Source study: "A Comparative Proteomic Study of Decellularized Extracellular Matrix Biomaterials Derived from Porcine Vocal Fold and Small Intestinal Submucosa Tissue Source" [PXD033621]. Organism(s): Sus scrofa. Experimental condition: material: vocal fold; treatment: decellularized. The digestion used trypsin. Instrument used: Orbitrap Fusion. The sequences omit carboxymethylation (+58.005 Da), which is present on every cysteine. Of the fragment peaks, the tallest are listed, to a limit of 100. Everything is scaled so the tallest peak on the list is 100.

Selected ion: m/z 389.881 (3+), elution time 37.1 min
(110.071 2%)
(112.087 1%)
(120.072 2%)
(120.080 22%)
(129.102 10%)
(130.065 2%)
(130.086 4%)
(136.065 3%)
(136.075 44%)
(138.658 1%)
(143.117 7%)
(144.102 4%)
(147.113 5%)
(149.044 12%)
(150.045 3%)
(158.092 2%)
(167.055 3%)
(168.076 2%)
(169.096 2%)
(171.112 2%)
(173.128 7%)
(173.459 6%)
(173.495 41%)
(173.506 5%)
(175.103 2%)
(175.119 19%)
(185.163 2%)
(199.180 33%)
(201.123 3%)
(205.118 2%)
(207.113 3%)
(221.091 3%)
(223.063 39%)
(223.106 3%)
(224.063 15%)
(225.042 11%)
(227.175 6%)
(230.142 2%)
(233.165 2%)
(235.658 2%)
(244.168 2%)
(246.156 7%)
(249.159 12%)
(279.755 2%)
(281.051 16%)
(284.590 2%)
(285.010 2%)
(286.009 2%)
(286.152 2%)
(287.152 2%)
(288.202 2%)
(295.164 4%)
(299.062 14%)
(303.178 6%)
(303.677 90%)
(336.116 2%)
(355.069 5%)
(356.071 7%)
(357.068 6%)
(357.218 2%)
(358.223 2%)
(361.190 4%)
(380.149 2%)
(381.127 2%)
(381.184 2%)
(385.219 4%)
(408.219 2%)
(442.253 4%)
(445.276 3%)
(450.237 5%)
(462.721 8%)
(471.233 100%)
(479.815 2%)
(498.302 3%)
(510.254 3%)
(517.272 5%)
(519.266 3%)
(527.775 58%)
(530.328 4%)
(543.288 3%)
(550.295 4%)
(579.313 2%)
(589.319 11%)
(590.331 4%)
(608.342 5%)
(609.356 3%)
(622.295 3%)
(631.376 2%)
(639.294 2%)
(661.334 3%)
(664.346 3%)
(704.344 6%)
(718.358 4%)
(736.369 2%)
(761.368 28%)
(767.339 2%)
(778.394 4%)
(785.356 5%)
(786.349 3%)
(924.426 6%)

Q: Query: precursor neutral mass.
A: The m/z less the proton mass (1.00728), all multiplied by 3, is 1166.621 Da.

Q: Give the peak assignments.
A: 175.12 (y1) | 303.18 (y2) | 230.14 (y3++) | 303.68 (y4++) | 361.19 (y5++) | 778.39 (y6) | 471.23 (y7++) | 527.78 (y8++) | 227.18 (b2) | 158.09 (y1-NH3) | 286.15 (y2-NH3) | 442.25 (y3-NH3) | 589.32 (y4-NH3) | 295.16 (y4-NH3++) | 704.34 (y5-NH3) | 761.37 (y6-NH3) | 381.18 (y6-NH3++) | 924.43 (y7-NH3) | 462.72 (y7-NH3++) | 519.27 (y8-NH3++) | 199.18 (a2) | 221.09 (int. YG) | 336.12 (int. YGD) | 112.09 (immonium R-NH3) | 120.08 (immonium F) | 136.08 (immonium Y)

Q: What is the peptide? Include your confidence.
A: ILYGDFRQR - 99%

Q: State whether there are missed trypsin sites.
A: Missed cleavage count: 1; located after R7.

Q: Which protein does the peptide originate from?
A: Myosin-7 (MYH7, P79293), residues 713 to 721 (not unique: other genes encoding it, 20).